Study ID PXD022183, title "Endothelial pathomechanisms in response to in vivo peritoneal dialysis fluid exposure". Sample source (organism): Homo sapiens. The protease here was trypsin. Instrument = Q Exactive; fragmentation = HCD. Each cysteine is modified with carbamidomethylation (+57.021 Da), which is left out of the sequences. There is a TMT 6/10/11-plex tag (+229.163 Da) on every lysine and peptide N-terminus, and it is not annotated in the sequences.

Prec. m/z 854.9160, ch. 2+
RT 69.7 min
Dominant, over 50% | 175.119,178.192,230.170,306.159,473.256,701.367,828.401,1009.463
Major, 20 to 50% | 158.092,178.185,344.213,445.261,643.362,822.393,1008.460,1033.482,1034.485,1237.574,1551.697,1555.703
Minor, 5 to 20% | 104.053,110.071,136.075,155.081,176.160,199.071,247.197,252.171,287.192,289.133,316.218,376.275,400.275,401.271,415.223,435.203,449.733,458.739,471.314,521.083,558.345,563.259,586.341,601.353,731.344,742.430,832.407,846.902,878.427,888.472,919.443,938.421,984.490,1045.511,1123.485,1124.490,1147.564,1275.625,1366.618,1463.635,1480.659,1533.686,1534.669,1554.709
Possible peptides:
* NEIDMSNIQEMR, probability 0.99
PTMs: only the fixed ones; Molecular formula: C66[13C]4H118N19[15N]O25S2; Calculated mass: 1707.8123 Da; Precursor mass error: +3.0 ppm; Bonds covered: 11 of 11; Protein: Dihydrolipoyllysine-residue succinyltransferase component of 2-oxoglutarate dehydrogenase complex, mitochondrial (DLST, P36957); Protein positions: 252-263; Protein's organism: Homo sapiens; Measured neutral mass: 1707.817 Da; Cleavage: one end was not made by the enzyme
Explained peaks: 175.119 y1, 306.159 y2, 435.203 y3, 563.259 y4, 1008.460 y8, 1123.485 y9, 344.213 b1, 473.256 b2, 586.341 b3, 701.367 b4, 832.407 b5, 919.443 b6, 1033.482 b7, 158.092 y1-NH3, 289.133 y2-NH3, 316.218 a1, 445.261 a2, 558.345 a3, 104.053 M immonium, 230.170 whole tag